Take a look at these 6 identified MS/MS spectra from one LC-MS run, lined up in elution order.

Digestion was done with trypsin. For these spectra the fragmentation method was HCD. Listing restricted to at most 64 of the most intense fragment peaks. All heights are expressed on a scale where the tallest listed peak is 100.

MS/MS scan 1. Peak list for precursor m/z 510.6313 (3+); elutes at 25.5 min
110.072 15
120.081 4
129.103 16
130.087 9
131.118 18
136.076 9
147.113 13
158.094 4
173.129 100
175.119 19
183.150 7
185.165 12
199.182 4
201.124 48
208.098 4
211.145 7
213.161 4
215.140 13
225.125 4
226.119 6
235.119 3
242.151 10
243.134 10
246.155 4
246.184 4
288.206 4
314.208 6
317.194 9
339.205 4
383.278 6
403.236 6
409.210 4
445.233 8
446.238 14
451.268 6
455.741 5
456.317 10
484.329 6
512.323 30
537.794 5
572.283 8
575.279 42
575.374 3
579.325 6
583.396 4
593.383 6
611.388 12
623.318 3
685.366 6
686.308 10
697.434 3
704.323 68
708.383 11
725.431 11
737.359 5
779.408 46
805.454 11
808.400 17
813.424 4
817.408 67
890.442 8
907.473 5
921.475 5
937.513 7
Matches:
- RILEVNPDHPIVK (99%)
Cleavages seen: 8 of 12 | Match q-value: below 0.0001
Peak identities:
110.072 15 imm(H)
120.081 4 ?
129.103 16 y1-H2O
130.087 9 y1-NH3
131.118 18 ?
136.076 9 ?
147.113 13 y1
158.094 4 ?
173.129 100 ?
175.119 19 ?
183.150 7 ?
185.165 12 ?
199.182 4 ?
201.124 48 ?
208.098 4 ?
211.145 7 ?
213.161 4 ?
215.140 13 ?
225.125 4 ?
226.119 6 ?
235.119 3 ?
242.151 10 ?
243.134 10 ?
246.155 4 ?
246.184 4 y2
288.206 4 ?
314.208 6 ?
317.194 9 ?
339.205 4 ?
383.278 6 b3
403.236 6 y7²⁺
409.210 4 ?
445.233 8 ?
446.238 14 ?
451.268 6 ?
455.741 5 ?
456.317 10 y4
484.329 6 a4
512.323 30 b4
537.794 5 b9²⁺
572.283 8 ?
575.279 42 ?
575.374 3 ?
579.325 6 ?
583.396 4 a5
593.383 6 y5
611.388 12 b5
623.318 3 ?
685.366 6 ?
686.308 10 ?
697.434 3 a6
704.323 68 ?
708.383 11 ?
725.431 11 b6
737.359 5 ?
779.408 46 ?
805.454 11 y7
808.400 17 ?
813.424 4 ?
817.408 67 ?
890.442 8 ?
907.473 5 ?
921.475 5 ?
937.513 7 b8

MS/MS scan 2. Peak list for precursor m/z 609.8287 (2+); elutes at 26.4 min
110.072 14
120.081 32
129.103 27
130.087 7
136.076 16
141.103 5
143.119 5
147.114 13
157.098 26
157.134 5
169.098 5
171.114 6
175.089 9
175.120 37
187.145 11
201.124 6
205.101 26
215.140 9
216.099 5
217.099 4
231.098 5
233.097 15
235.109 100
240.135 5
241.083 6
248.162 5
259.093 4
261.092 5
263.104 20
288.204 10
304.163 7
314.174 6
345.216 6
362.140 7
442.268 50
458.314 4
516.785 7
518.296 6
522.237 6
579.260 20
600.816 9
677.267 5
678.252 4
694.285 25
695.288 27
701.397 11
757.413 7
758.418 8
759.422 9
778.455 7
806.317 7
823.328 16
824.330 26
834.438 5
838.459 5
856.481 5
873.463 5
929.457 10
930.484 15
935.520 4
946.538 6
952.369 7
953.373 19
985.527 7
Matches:
- ASNPAFIAAQTK (90%)
Cleavages seen: 5 of 11 | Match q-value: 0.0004
Peak identities:
110.072 14 ?
120.081 32 imm(F)
129.103 27 y1-H2O
130.087 7 y1-NH3
136.076 16 ?
141.103 5 ?
143.119 5 ?
147.114 13 y1
157.098 26 ?
157.134 5 ?
169.098 5 ?
171.114 6 ?
175.089 9 ?
175.120 37 ?
187.145 11 ?
201.124 6 ?
205.101 26 ?
215.140 9 ?
216.099 5 ?
217.099 4 ?
231.098 5 ?
233.097 15 ?
235.109 100 ?
240.135 5 ?
241.083 6 ?
248.162 5 y2
259.093 4 ?
261.092 5 ?
263.104 20 ?
288.204 10 ?
304.163 7 ?
314.174 6 ?
345.216 6 ?
362.140 7 ?
442.268 50 ?
458.314 4 ?
516.785 7 ?
518.296 6 y5
522.237 6 ?
579.260 20 ?
600.816 9 ?
677.267 5 ?
678.252 4 ?
694.285 25 ?
695.288 27 ?
701.397 11 ?
757.413 7 ?
758.418 8 ?
759.422 9 ?
778.455 7 y7
806.317 7 ?
823.328 16 ?
824.330 26 ?
834.438 5 ?
838.459 5 ?
856.481 5 ?
873.463 5 ?
929.457 10 ?
930.484 15 ?
935.520 4 ?
946.538 6 y9
952.369 7 ?
953.373 19 ?
985.527 7 ?

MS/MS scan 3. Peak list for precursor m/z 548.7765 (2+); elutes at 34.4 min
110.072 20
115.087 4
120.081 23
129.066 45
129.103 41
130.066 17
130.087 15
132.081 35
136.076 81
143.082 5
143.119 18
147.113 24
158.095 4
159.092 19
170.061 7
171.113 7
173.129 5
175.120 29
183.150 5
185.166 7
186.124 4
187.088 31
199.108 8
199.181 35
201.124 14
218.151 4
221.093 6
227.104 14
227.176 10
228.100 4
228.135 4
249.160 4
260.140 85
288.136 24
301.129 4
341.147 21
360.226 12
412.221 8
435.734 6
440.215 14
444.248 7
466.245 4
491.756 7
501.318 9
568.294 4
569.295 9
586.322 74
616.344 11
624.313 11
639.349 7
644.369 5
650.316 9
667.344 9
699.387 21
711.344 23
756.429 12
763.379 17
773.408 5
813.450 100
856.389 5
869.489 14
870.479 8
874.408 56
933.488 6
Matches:
- YGIM[+15.9949]DNLVR (90%)
Cleavages seen: 6 of 8 | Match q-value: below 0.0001
Peak identities:
110.072 20 ?
115.087 4 ?
120.081 23 ?
129.066 45 ?
129.103 41 ?
130.066 17 ?
130.087 15 ?
132.081 35 ?
136.076 81 imm(Y)
143.082 5 ?
143.119 18 ?
147.113 24 ?
158.095 4 y1-NH3
159.092 19 ?
170.061 7 ?
171.113 7 ?
173.129 5 ?
175.120 29 y1
183.150 5 ?
185.166 7 ?
186.124 4 ?
187.088 31 ?
199.108 8 ?
199.181 35 ?
201.124 14 ?
218.151 4 ?
221.093 6 b2
227.104 14 ?
227.176 10 ?
228.100 4 ?
228.135 4 ?
249.160 4 ?
260.140 85 ?
288.136 24 ?
301.129 4 ?
341.147 21 ?
360.226 12 ?
412.221 8 ?
435.734 6 ?
440.215 14 ?
444.248 7 ?
466.245 4 ?
491.756 7 ?
501.318 9 y4
568.294 4 ?
569.295 9 ?
586.322 74 ?
616.344 11 y5
624.313 11 ?
639.349 7 ?
644.369 5 ?
650.316 9 ?
667.344 9 ?
699.387 21 y6-CH4SO
711.344 23 ?
756.429 12 ?
763.379 17 y6
773.408 5 ?
813.450 100 ?
856.389 5 ?
869.489 14 y8-CH4SO
870.479 8 ?
874.408 56 ?
933.488 6 y8

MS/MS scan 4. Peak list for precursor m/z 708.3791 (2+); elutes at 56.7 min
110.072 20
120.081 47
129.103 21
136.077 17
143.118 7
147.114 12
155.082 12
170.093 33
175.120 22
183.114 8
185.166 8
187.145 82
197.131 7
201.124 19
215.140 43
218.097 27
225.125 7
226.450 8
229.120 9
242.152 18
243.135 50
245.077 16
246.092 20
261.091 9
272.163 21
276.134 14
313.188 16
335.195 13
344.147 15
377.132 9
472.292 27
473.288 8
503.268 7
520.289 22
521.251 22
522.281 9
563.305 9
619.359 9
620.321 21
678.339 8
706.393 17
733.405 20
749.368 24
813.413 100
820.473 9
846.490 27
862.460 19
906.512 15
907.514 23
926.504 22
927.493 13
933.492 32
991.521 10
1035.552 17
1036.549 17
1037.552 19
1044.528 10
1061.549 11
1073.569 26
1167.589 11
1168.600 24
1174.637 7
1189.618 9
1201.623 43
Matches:
- TIGAFLPEDSPLR (99%)
Cleavages seen: 7 of 12 | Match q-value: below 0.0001
Peak identities:
110.072 20 ?
120.081 47 imm(F)
129.103 21 ?
136.077 17 ?
143.118 7 ?
147.114 12 ?
155.082 12 ?
170.093 33 ?
175.120 22 y1
183.114 8 ?
185.166 8 ?
187.145 82 a2
197.131 7 b2-H2O
201.124 19 ?
215.140 43 b2
218.097 27 ?
225.125 7 ?
226.450 8 ?
229.120 9 ?
242.152 18 internal IGA
243.135 50 ?
245.077 16 ?
246.092 20 ?
261.091 9 ?
272.163 21 b3
276.134 14 internal GAF
313.188 16 ?
335.195 13 ?
344.147 15 ?
377.132 9 ?
472.292 27 y4
473.288 8 ?
503.268 7 ?
520.289 22 ?
521.251 22 ?
522.281 9 ?
563.305 9 ?
619.359 9 ?
620.321 21 ?
678.339 8 ?
706.393 17 ?
733.405 20 ?
749.368 24 ?
813.413 100 y7
820.473 9 ?
846.490 27 ?
862.460 19 ?
906.512 15 ?
907.514 23 ?
926.504 22 y8
927.493 13 ?
933.492 32 ?
991.521 10 ?
1035.552 17 ?
1036.549 17 ?
1037.552 19 ?
1044.528 10 ?
1061.549 11 ?
1073.569 26 y9
1167.589 11 ?
1168.600 24 ?
1174.637 7 ?
1189.618 9 ?
1201.623 43 y11
Probable co-eluting peptide: LEIQAIADDITSK [z=2] - 147.114 -> y1; 243.135 -> b2; 335.195 -> y3; 563.305 -> y5; 678.339 -> y6; 749.368 -> y7; 862.460 -> y8; 933.492 -> y9; 1061.549 -> y10; 1174.637 -> y11

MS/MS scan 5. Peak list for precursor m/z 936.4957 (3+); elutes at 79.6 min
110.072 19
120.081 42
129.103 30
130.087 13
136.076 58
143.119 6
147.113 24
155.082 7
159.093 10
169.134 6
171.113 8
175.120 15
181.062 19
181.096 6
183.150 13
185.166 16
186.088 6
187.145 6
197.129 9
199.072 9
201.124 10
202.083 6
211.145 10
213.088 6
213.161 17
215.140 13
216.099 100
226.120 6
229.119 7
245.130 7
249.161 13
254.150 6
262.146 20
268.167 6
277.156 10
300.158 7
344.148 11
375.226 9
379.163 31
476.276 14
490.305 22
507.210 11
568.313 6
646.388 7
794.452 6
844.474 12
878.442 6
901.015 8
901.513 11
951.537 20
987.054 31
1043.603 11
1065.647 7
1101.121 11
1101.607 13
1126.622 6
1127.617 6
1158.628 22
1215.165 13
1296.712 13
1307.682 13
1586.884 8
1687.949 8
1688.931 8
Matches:
- SQYLDDIATLTGGTVIREEIGLSLDK (90%)
Cleavages seen: 13 of 25 | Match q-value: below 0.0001
Peak identities:
110.072 19 ?
120.081 42 ?
129.103 30 y1-H2O
130.087 13 y1-NH3
136.076 58 imm(Y)
143.119 6 internal IG-CO
147.113 24 y1
155.082 7 ?
159.093 10 ?
169.134 6 ?
171.113 8 internal IG
175.120 15 ?
181.062 19 ?
181.096 6 ?
183.150 13 ?
185.166 16 internal VI-CO
186.088 6 ?
187.145 6 internal TL-CO
197.129 9 internal TL-H2O
199.072 9 b2-NH3
201.124 10 internal TV
202.083 6 ?
211.145 10 ?
213.088 6 ?
213.161 17 internal VI
215.140 13 internal TL
216.099 100 b2
226.120 6 ?
229.119 7 internal LD
245.130 7 ?
249.161 13 internal YL-CO
254.150 6 ?
262.146 20 y2
268.167 6 ?
277.156 10 internal YL
300.158 7 internal DIA
344.148 11 internal LDD
375.226 9 y3
379.163 31 b3
476.276 14 ?
490.305 22 ?
507.210 11 internal YLDD
568.313 6 ?
646.388 7 ?
794.452 6 ?
844.474 12 y16²⁺
878.442 6 ?
901.015 8 y17²⁺
901.513 11 y17²⁺ iso1
951.537 20 y18²⁺
987.054 31 y19²⁺
1043.603 11 y20²⁺
1065.647 7 ?
1101.121 11 y21²⁺
1101.607 13 ?
1126.622 6 ?
1127.617 6 ?
1158.628 22 y22²⁺
1215.165 13 y23²⁺
1296.712 13 y24²⁺
1307.682 13 ?
1586.884 8 y15
1687.949 8 y16
1688.931 8 ?

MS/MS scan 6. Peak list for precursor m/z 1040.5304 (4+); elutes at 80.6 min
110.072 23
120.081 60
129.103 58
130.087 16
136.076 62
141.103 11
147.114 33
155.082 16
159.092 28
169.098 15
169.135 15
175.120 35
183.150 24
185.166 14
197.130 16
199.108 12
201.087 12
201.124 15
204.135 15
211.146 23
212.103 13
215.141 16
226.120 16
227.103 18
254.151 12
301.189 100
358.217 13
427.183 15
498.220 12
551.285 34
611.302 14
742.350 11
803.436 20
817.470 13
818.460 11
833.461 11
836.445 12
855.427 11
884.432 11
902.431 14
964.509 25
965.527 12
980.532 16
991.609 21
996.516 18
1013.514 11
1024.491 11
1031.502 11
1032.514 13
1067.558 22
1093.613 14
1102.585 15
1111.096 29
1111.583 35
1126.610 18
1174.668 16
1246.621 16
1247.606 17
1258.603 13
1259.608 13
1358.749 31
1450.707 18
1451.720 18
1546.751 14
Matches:
- APEEALMILVPEAYQNHPTLSIKYPEVLDFYNYYK (90%)
Cleavages seen: 9 of 34 | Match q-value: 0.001
Peak identities:
110.072 23 imm(H)
120.081 60 imm(F)
129.103 58 y1-H2O
130.087 16 y1-NH3
136.076 62 imm(Y)
141.103 11 a2
147.114 33 y1
155.082 16 ?
159.092 28 ?
169.098 15 b2
169.135 15 ?
175.120 35 ?
183.150 24 ?
185.166 14 ?
197.130 16 ?
199.108 12 ?
201.087 12 ?
201.124 15 ?
204.135 15 ?
211.146 23 ?
212.103 13 ?
215.141 16 ?
226.120 16 ?
227.103 18 ?
254.151 12 ?
301.189 100 ?
358.217 13 internal LMI
427.183 15 b4
498.220 12 b5
551.285 34 ?
611.302 14 b6
742.350 11 b7
803.436 20 ?
817.470 13 ?
818.460 11 ?
833.461 11 ?
836.445 12 ?
855.427 11 b8
884.432 11 ?
902.431 14 ?
964.509 25 ?
965.527 12 ?
980.532 16 ?
991.609 21 ?
996.516 18 ?
1013.514 11 ?
1024.491 11 ?
1031.502 11 y25³⁺
1032.514 13 ?
1067.558 22 ?
1093.613 14 ?
1102.585 15 ?
1111.096 29 ?
1111.583 35 ?
1126.610 18 ?
1174.668 16 ?
1246.621 16 ?
1247.606 17 ?
1258.603 13 ?
1259.608 13 ?
1358.749 31 ?
1450.707 18 y11
1451.720 18 y11 iso1
1546.751 14 y25²⁺